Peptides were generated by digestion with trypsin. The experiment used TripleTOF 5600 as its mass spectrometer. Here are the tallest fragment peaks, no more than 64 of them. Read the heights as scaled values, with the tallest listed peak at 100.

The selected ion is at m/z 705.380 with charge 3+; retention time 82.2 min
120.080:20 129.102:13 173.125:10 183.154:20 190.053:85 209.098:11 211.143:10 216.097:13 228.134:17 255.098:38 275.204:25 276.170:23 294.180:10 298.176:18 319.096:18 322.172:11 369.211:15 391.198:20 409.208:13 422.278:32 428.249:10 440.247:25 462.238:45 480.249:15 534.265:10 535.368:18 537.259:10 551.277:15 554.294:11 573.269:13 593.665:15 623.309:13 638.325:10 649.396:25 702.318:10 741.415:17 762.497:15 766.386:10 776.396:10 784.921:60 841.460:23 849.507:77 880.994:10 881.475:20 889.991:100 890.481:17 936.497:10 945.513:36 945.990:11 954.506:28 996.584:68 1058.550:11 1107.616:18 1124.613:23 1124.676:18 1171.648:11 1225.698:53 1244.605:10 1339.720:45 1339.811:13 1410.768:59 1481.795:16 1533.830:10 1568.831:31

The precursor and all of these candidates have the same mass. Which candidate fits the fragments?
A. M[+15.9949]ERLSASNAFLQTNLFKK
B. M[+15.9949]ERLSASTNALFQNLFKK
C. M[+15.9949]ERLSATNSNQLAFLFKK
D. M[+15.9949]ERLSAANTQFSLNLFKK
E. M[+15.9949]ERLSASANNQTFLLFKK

Candidate D. For the b and y ions, the match counts are 10 for A, 10 for B, 9 for C, 15 for D and 9 for E.

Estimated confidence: 0.90
Labelled peaks:
120.080  imm. F
129.102  y1-H2O
216.097  int NT
228.134  int LN
275.204  y2
276.170  int FK
422.278  y3
428.249  int SLNL
535.368  y4
649.396  y5
741.415  y13++
762.497  y6
776.396  y14-NH3++
784.921  y14++
841.460  y15++
849.507  y7
996.584  y8
1107.616  y9-NH3
1225.698  y10
1339.720  y11
1410.768  y12
1481.795  y13
1568.831  y14